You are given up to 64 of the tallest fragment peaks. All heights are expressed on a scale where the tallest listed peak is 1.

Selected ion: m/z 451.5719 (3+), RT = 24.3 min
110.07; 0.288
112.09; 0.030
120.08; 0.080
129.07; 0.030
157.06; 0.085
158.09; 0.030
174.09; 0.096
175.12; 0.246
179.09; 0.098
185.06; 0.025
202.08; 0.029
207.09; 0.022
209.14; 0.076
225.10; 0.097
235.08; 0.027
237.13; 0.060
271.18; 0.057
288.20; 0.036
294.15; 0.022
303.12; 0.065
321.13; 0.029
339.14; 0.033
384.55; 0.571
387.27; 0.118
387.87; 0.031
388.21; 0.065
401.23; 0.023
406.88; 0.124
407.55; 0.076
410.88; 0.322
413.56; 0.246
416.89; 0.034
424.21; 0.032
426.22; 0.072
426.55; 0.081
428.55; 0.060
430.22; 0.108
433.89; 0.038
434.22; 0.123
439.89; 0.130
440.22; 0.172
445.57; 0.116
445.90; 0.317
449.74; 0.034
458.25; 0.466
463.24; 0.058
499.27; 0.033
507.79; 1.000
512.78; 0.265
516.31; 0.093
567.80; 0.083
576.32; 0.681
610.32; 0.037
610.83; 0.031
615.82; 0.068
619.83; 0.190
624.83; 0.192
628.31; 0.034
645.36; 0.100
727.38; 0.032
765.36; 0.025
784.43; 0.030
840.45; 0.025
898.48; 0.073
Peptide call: NSHVNREEVIR, probability 0.99
Mods: none; Chemical formula: C55H93N21O19; Error: -1.3 ppm; Protein match: THUMP domain-containing protein 1 (THUMPD1, Q9NXG2); Protein's organism: Homo sapiens; Observed mass: 1351.694 Da
Explained peaks: 110.07 imm H, 112.09 imm R-NH3, 158.09 y1-NH3, 174.09 a2, 175.12 y1, 185.06 b2-NH3, 202.08 b2, 207.09 internal SH-H2O, 209.14 internal HV-CO, 225.10 internal SH, 237.13 internal HV, 271.18 y2-NH3, 288.20 y2, 321.13 b3-H2O, 339.14 b3, 384.55 y9 3+, 387.27 y3, 401.23 y6 2+, 413.56 y10 3+, 445.57 prec-H2O 3+, 445.90 prec-NH3 3+, 449.74 y7-NH3 2+, 458.25 y7 2+, 499.27 y8-NH3 2+, 507.79 y8 2+, 516.31 y4, 567.80 y9-NH3 2+, 576.32 y9 2+, 610.83 y10-H2O 2+, 619.83 y10 2+, 645.36 y5, 784.43 y6-NH3, 898.48 y7-NH3

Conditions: The sample analysed here came from Homo sapiens. Precursor fragmentation: HCD.